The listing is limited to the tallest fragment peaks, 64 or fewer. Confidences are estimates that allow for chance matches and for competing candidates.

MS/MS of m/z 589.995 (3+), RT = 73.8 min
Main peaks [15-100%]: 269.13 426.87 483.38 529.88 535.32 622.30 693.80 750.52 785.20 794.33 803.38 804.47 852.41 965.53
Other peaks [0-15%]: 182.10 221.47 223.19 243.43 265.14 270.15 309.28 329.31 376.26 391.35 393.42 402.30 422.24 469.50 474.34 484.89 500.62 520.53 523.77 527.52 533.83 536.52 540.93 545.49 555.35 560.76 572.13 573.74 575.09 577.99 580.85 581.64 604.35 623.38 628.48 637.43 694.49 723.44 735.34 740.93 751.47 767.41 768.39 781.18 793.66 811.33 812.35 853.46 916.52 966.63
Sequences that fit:
1. [+229.1629]-VPEPEAIPPNILSY, probability 99%
PTMs: a TMT 6/10/11-plex tag on the N-terminus | Formula: C80[13C]4H131N16[15N]O24 | Calculated mass: 1766.9657 Da | Matched intensity: 63% | Bonds covered: 9 of 13 | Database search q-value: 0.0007 | Protein: Plasma membrane calcium-transporting ATPase 1 (ATP2B1, P20020) | Protein positions: 500-513 | Neutral mass: 1766.963 Da | Cleavage: one end was not made by the enzyme | Residues whose order the peaks leave open: P2-E3, P4-E5, P8-N10
Marked peaks:
182.10: y1
269.13: y2
803.38: y7
916.52: y8
329.31: b1
555.35: b3
391.35: b5 2+
852.41: b6
426.87: b6 2+
965.53: b7
483.38: b7 2+
637.43: b10 2+
693.80: b11 2+
750.52: b12 2+
794.33: b13 2+
785.20: b13-H2O 2+
804.47: y7 iso1
853.46: b6 iso1
966.63: b7 iso1

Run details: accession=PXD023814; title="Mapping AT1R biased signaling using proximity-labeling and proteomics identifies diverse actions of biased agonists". Sample: Homo sapiens. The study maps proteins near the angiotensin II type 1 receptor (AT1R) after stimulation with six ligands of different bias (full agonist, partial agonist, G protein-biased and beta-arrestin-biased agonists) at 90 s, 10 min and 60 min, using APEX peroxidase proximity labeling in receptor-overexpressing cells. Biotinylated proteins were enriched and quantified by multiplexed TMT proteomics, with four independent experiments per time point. Sample conditions: material: cells (streptavidin-enriched proximity-labeled proteins); genotype: doxycycline-inducible AT1R-APEX overexpression; extract: biotin-streptavidin enrichment; method: TMT multiplexed labeling, Orbitrap. Proteolysis: trypsin. Ion dissociation was performed by CID. Expect fragment mass errors of up to 0.5 m/z.